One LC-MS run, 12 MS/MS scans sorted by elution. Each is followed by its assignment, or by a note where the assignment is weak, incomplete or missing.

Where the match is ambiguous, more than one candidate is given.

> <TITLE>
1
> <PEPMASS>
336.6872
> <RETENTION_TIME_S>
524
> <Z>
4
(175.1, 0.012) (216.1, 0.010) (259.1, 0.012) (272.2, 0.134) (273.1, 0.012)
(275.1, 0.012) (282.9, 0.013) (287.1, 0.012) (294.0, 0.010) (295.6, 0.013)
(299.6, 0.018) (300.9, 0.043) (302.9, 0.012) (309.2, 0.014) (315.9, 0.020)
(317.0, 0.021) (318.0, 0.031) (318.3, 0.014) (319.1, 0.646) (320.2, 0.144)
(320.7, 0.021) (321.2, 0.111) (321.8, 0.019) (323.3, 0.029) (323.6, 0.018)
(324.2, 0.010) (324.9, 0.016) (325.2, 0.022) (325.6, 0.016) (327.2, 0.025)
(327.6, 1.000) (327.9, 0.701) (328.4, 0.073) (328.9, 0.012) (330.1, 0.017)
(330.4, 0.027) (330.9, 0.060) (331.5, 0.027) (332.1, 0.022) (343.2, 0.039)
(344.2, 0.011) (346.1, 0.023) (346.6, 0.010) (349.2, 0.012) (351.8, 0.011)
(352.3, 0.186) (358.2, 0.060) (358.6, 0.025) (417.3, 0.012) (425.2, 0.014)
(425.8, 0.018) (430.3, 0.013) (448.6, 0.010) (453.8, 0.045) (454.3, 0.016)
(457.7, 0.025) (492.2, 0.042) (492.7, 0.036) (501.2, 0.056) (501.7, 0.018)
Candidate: KPTSTKPSSSAPR
Probability: 0.90
Modifications: none
Chemical formula: C56H98N18O20
Calculated monoisotopic mass: 1342.7205 Da
Error: -0.6 ppm
Source protein: Microtubule-associated protein 4 (Map4, P27546)
Fragment matches: 272.2 y2+; 327.2 b3+; 343.2 y3+

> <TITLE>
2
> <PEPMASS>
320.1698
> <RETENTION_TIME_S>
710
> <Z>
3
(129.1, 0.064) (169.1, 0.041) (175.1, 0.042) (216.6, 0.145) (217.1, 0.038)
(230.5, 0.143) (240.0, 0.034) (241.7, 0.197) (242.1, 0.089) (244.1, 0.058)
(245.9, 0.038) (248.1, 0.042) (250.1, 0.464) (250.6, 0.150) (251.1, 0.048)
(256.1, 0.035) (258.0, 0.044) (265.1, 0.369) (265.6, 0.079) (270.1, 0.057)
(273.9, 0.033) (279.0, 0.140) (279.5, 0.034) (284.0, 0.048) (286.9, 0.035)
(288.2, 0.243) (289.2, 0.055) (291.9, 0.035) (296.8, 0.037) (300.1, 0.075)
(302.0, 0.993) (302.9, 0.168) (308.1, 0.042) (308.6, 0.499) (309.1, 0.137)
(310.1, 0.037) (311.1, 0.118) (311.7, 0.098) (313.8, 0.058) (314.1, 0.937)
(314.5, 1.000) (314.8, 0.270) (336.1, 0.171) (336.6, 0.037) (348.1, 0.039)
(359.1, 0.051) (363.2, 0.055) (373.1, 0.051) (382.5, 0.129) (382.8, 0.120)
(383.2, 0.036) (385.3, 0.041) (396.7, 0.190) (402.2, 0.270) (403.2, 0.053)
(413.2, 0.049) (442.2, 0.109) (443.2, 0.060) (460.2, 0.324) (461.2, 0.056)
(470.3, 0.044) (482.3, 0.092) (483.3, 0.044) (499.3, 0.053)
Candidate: KEDSPNLR
Probability: 0.99
Modifications: none
Chemical formula: C39H67N13O15
Calculated monoisotopic mass: 957.4880 Da
Error: -0.4 ppm
Source protein: Glutathione S-transferase omega-1 (Gsto1, O09131)
Fragment matches: 175.1 y1+; 230.5 b4++; 250.1 y4++; 279.0 b5++; 288.2 y2+; 314.5 precursor-H2O+++; 336.1 b6++; 373.1 b3+; 402.2 y3+; 403.2 y3+ isotope; 442.2 b4-H2O+; 460.2 b4+; 461.2 b4+ isotope; 499.3 y4+

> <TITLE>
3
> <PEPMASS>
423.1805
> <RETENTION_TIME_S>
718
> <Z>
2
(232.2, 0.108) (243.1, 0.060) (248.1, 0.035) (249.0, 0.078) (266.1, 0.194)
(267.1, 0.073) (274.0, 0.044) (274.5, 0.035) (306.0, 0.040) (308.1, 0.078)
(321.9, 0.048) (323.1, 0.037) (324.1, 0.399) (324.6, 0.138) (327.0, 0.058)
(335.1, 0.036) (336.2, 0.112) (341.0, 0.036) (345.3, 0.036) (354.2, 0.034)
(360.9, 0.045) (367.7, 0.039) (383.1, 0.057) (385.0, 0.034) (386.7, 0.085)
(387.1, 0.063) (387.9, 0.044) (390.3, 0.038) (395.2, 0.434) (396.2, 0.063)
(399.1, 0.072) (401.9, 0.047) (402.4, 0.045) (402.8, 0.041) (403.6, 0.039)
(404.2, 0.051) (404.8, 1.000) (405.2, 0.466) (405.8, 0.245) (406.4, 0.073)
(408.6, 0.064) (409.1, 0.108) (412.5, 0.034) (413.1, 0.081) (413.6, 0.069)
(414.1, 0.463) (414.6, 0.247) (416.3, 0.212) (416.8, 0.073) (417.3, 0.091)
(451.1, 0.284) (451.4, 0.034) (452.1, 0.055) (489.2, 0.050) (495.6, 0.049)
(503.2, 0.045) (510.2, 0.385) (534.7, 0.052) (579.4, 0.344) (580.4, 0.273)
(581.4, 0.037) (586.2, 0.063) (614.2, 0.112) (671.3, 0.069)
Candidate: [-17.0265]-QSHDYGR
Probability: 0.99
Modifications: cyclisation to pyroglutamate on the N-terminus
Chemical formula: C35H48N12O13
Calculated monoisotopic mass: 844.3464 Da
Error: +0.1 ppm
Source protein: Aldehyde dehydrogenase, dimeric NADP-preferring (Aldh3a1, P47739)
Fragment matches: 232.2 y2+; 308.1 a3+; 324.1 y5++; 336.2 b3+; 395.2 y3+; 396.2 y3+ isotope; 414.1 precursor-H2O++; 451.1 b4+; 510.2 y4+; 614.2 b5+; 671.3 b6+

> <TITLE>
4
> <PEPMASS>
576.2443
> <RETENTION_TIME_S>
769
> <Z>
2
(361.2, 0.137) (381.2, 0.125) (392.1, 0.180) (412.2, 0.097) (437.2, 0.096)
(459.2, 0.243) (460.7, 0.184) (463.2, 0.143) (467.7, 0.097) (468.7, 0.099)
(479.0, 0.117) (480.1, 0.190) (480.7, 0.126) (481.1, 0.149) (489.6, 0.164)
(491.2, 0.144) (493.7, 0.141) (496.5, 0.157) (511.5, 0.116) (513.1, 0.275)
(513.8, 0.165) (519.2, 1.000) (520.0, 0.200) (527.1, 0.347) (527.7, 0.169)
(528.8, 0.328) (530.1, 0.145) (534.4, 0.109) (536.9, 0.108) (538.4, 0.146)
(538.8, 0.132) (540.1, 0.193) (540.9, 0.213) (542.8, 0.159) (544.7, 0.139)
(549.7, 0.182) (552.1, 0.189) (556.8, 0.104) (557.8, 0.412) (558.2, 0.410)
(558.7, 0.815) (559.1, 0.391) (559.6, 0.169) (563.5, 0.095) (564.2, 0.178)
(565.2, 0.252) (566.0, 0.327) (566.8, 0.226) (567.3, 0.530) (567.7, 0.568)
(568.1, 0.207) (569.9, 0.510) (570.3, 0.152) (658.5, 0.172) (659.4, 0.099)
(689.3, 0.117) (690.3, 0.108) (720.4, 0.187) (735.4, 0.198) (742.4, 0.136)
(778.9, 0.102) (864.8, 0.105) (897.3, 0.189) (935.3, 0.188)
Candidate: DTAEDSATADR
Probability: 0.90
Modifications: none
Chemical formula: C43H70N14O23
Calculated monoisotopic mass: 1150.4738 Da
Error: +0.2 ppm
Source protein: N-terminal kinase-like protein (Scyl1, Q9EQC5)
Fragment matches: 361.2 y3+; 567.3 precursor-H2O++; 735.4 y7+; 935.3 y9+

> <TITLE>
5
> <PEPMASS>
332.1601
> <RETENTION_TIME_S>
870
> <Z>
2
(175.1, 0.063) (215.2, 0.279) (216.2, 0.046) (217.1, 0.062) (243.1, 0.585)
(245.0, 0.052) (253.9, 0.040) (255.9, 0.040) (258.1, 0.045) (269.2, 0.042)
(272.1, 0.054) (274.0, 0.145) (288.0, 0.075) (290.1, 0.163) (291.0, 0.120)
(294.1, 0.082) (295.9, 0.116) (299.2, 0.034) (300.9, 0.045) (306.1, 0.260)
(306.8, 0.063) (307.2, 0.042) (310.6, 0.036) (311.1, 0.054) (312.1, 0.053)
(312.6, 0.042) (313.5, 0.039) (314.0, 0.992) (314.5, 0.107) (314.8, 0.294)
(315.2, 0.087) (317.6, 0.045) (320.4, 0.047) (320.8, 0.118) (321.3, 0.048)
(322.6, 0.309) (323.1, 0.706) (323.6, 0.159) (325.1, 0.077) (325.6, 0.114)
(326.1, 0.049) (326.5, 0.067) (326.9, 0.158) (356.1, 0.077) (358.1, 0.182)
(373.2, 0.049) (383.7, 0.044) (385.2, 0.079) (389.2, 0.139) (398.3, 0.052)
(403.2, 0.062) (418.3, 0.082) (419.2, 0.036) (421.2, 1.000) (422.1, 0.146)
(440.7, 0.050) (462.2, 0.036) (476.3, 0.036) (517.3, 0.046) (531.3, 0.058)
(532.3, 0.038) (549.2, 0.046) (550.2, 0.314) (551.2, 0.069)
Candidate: MSSPGGK
Probability: 0.80
Could also be: other [0.20]
Fragment matches: 243.1 y3-H2O+; 288.0 b3-H2O+; 306.1 b3+; 323.1 precursor-H2O++; 358.1 y4+; 385.2 b4-H2O+; 403.2 b4+; 517.3 b6+

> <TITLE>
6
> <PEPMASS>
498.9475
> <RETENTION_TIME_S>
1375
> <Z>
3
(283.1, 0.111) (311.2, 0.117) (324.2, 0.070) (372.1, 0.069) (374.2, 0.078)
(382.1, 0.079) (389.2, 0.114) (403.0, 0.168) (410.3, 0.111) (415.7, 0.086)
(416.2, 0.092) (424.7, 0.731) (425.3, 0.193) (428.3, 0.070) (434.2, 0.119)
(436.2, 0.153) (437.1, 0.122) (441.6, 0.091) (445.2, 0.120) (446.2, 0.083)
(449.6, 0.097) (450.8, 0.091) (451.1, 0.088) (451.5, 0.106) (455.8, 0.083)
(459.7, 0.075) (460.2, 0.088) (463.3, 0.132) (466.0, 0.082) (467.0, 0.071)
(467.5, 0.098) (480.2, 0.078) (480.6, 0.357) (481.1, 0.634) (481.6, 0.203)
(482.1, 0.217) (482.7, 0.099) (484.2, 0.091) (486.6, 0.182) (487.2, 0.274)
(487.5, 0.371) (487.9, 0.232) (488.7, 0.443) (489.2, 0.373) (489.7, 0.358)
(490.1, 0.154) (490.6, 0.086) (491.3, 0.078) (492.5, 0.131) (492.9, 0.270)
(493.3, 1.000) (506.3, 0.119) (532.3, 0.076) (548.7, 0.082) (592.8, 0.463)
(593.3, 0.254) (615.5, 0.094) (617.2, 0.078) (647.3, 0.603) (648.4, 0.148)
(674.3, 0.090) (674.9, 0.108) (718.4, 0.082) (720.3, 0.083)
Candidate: IEPPKSVPSQEKR
Probability: 0.30
Could also be: KPPLLNNADSVQAK [0.05]; other [0.65]
The evidence is split between these peptides.
Fragment matches (best match): 324.2 y5++; 424.7 b8++; 466.0 y8++; 493.3 precursor-H2O+++; 532.3 b10++; 647.3 y5+; 648.4 y5+ isotope

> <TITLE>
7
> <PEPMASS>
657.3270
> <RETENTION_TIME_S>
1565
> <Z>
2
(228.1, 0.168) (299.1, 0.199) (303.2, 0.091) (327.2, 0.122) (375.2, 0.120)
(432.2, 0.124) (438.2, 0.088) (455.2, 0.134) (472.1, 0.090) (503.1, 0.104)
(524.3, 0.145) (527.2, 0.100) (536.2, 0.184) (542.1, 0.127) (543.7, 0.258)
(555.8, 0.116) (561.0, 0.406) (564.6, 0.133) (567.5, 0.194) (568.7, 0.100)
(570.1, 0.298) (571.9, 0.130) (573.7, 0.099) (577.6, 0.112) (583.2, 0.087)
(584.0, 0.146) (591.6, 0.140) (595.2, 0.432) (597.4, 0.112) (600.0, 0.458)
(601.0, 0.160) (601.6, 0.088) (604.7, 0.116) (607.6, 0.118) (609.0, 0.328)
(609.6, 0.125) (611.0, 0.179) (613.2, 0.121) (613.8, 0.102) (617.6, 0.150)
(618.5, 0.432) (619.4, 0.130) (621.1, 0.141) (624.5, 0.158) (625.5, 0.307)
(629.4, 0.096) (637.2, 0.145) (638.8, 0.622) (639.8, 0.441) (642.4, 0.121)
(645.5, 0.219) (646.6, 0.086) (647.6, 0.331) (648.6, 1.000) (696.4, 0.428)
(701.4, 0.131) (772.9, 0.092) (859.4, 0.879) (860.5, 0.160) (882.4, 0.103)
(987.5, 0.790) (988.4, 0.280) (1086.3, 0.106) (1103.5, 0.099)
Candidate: VGAVQYTYEQR
Probability: 0.99
Modifications: none
Chemical formula: C58H88N16O19
Calculated monoisotopic mass: 1312.6412 Da
Error: -1.3 ppm
Source protein: Vitrin (Vit, Q8VHI5)
Fragment matches: 228.1 b3+; 299.1 a4+; 303.2 y2+; 327.2 b4+; 432.2 y3+; 438.2 b5-NH3+; 595.2 y4+; 648.6 precursor-H2O++; 696.4 y5+; 701.4 b7-H2O+; 859.4 y6+; 860.5 y6+ isotope; 882.4 b8+; 987.5 y7+; 988.4 y7+ isotope

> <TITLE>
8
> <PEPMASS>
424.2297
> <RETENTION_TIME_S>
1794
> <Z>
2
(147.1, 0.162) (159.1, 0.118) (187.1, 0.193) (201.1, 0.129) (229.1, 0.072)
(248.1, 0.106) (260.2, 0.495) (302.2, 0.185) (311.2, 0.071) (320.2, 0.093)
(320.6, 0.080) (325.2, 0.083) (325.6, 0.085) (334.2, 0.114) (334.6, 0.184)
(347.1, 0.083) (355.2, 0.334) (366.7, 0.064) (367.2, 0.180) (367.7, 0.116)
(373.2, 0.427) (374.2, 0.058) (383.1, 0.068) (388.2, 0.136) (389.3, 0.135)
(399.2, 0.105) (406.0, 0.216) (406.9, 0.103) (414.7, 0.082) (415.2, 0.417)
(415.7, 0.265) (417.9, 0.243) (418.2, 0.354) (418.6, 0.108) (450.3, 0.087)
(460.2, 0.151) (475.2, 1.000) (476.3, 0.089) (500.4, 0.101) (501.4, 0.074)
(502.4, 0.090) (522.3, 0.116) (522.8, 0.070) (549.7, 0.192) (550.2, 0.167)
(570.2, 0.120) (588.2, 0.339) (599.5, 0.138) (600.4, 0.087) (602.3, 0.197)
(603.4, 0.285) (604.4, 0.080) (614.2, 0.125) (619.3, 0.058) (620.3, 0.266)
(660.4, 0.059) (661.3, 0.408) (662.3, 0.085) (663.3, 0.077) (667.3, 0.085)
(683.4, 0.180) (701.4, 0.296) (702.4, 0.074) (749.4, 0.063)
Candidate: EGGESKLK
Probability: 0.99
Modifications: none
Chemical formula: C35H62N10O14
Calculated monoisotopic mass: 846.4447 Da
Error: +0.2 ppm
Source protein: Neurobeachin like 1 (Nbeal1, E9PYP2)
Fragment matches: 147.1 y1+; 159.1 a2+; 187.1 b2+; 260.2 y2+; 355.2 b4-H2O+; 373.2 b4+; 374.2 b4+ isotope; 388.2 y3+; 415.2 precursor-H2O++; 460.2 b5+; 475.2 y4+; 476.3 y4+ isotope; 570.2 b6-H2O+; 588.2 b6+; 604.4 y5+; 661.3 y6+; 662.3 y6+ isotope; 683.4 b7-H2O+; 701.4 b7+; 702.4 b7+ isotope

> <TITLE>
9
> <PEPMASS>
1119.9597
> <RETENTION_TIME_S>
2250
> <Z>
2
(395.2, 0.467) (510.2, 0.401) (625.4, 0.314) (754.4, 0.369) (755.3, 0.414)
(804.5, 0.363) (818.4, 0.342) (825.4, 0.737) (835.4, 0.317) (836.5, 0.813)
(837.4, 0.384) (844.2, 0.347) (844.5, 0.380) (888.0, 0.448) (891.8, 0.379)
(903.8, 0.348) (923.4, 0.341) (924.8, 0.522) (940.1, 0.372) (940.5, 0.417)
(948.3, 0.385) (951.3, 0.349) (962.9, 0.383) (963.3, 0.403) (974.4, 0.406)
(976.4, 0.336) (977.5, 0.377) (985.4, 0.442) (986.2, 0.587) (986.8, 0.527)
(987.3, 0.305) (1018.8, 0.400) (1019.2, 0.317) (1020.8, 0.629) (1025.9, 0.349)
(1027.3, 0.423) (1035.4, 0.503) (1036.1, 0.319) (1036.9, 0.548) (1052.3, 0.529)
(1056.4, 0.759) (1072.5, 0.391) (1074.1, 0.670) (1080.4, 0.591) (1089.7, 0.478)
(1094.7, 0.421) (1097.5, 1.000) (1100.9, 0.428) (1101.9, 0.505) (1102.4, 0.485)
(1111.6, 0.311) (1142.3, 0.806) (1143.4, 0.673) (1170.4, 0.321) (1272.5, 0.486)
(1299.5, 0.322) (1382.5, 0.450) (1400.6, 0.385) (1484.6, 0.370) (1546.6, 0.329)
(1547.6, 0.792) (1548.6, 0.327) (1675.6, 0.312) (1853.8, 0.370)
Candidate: VVDYSQFQESDDADEDYGR selected as M+1
Probability: 0.90
Modifications: none
Chemical formula: C94H132N24O40
Calculated monoisotopic mass: 2236.9033 Da
Fragment matches: 395.2 y3+; 510.2 y4+; 754.4 y6+; 825.4 y7+; 940.5 y8+; 962.9 y16++; 1142.3 y10+; 1143.4 y10+ isotope; 1484.6 b13+; 1546.6 y13+

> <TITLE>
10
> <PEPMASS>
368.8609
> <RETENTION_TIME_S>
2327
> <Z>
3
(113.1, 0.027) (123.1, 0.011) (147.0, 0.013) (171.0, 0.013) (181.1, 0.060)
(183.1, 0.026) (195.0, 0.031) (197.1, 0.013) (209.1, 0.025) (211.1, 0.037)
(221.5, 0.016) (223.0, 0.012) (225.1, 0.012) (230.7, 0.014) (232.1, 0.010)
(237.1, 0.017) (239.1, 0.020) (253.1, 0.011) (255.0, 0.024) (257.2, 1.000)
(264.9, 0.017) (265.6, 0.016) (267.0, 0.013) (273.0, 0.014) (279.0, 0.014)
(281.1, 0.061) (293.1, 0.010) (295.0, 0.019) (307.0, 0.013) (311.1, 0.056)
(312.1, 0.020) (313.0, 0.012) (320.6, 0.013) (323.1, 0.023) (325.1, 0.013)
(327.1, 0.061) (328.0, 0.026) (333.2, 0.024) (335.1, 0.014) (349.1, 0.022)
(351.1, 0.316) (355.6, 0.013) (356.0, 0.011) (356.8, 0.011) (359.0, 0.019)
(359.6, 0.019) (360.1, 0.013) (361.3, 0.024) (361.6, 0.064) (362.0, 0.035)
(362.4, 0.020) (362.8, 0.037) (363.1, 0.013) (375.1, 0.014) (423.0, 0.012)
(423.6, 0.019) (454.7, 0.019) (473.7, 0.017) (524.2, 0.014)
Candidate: VHFESGSTLK
Probability: 0.95
Modifications: none
Chemical formula: C49H77N13O16
Calculated monoisotopic mass: 1103.5611 Da
Error: -0.2 ppm
Source protein: Ubiquitin carboxyl-terminal hydrolase isozyme L4 (Uchl4, P58321)
Fragment matches: 209.1 a2+; 257.2 b4++

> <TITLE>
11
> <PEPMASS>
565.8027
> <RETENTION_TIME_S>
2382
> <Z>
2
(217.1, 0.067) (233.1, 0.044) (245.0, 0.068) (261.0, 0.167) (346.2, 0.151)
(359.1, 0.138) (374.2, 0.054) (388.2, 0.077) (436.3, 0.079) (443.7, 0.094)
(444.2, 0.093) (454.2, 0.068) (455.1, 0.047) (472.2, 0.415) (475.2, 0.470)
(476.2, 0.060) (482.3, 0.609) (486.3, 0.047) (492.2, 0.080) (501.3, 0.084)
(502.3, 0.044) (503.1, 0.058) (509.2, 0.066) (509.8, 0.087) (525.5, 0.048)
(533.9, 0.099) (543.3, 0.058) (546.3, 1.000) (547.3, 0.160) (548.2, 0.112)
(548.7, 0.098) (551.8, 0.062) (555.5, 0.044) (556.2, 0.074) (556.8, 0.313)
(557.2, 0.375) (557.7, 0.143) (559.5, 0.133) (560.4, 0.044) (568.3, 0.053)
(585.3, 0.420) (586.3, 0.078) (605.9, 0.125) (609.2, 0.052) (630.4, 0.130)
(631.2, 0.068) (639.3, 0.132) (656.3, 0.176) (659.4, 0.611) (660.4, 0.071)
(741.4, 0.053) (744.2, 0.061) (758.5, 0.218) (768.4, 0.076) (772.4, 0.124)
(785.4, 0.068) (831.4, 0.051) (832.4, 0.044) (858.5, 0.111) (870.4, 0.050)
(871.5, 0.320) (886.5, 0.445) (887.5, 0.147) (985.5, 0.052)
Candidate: NC[+57.0215]LSPSLIAR
Probability: 0.98
Modifications: carbamidomethylation on C2
Chemical formula: C47H83N15O15S
Calculated monoisotopic mass: 1129.5914 Da
Error: -0.5 ppm
Source protein: Protein FAM217A (Fam217a, Q9D9W6)
Fragment matches: 359.1 y3+; 388.2 b3+; 454.2 y4-H2O+; 472.2 y4+; 475.2 b4+; 476.2 b4+ isotope; 557.2 precursor-H2O++; 559.5 y5+; 560.4 y5+ isotope; 639.3 y6-NH3+; 656.3 y6+; 659.4 b6+; 660.4 b6+ isotope; 772.4 b7+

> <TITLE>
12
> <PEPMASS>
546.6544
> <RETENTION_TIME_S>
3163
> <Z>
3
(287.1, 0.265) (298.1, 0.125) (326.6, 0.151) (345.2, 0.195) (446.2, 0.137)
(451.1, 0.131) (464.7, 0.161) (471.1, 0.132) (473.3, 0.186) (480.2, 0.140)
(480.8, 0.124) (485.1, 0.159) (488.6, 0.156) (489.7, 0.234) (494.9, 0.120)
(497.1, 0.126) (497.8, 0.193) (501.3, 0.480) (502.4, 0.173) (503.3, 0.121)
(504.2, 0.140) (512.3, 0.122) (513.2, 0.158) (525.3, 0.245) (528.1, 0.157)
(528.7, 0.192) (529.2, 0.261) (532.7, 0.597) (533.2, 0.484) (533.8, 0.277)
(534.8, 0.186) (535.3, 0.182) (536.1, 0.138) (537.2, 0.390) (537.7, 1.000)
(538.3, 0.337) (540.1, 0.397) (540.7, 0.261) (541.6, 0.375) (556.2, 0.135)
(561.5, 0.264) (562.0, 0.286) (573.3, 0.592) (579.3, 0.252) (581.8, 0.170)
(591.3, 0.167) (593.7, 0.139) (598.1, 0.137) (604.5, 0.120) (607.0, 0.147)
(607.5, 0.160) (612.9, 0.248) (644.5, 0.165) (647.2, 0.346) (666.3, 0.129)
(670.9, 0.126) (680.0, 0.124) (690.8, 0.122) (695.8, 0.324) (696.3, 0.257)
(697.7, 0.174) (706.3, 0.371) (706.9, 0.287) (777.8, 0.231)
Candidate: RFGPDAAAGLVPLVVR
Probability: 0.40
Could also be: other [0.60]
Fragment matches: 287.1 b2-NH3+ or b5++; 497.8 y10++; 533.2 y11++; 573.3 b5+

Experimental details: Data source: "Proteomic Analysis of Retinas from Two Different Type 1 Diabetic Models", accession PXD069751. Species: Mus musculus. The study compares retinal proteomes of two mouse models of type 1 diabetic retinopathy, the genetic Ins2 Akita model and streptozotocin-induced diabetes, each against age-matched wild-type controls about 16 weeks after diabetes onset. Proteolysis was carried out with trypsin. Mass spectrometer: Orbitrap Eclipse. Fragmentation method: CID. Fragment masses are of low resolution, good to about 0.5 m/z.